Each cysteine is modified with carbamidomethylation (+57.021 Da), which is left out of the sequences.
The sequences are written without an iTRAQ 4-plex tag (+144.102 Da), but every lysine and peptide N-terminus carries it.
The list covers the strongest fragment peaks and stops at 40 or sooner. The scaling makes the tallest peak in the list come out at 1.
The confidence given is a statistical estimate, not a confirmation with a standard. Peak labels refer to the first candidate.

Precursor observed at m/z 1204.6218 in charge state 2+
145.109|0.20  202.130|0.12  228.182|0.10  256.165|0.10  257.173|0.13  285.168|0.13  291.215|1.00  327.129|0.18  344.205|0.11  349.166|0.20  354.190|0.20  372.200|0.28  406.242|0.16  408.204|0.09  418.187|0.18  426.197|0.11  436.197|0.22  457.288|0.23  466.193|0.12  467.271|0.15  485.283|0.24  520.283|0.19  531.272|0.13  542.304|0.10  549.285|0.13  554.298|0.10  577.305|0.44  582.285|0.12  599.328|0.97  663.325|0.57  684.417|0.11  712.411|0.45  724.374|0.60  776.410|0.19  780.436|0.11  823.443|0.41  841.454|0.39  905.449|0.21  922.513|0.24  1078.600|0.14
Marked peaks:
y1	291.215
y2	406.242
y3	520.283
y4	577.305
y5	724.374
y6	823.443
y7	922.513
y9	1078.600
b1	202.130
b2	349.166
b3	436.197
b4	549.285
b5	663.325
b6	776.410
b7	905.449
b2-CH4SO	285.168
b3-CH4SO	372.200
b3-H2O	418.187
b4-CH4SO	485.283
b4-H2O	531.272
b5-CH4SO	599.328
b6-CH4SO	712.411
b7-CH4SO	841.454
a3	408.204
int(VGV)	256.165
int(PDN)	327.129
int(PDNV)	426.197
int(PDNVGV)	582.285
whole tag	145.109
Peptide call: GM[Oxidation]SLNLEPDNVGVVVFGNDK
Confidence: 0.99
Modifications: oxidation on M2; Elemental formula: C99[13C]6H170N26[15N]2O34S; Calculated monoisotopic mass: 2407.2297 Da; Share of listed intensity explained: 85%; Cleavages seen: 15 of 19; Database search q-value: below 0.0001; Protein: ATP synthase F(1) complex subunit alpha, mitochondrial (Atp5f1a, Q03265); Location: 104-123; Species: Mus musculus; Observed mass: 2407.229 Da; Residues whose order the peaks leave open: P8-V11, G12-V13

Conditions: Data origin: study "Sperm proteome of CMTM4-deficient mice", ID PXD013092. Organism(s): Mus musculus. Conditions of this sample: material: sperm; itraq mix: Cmtm4 knockout and wild type. The peptides result from digestion with trypsin. Acquisition instrument: Q Exactive.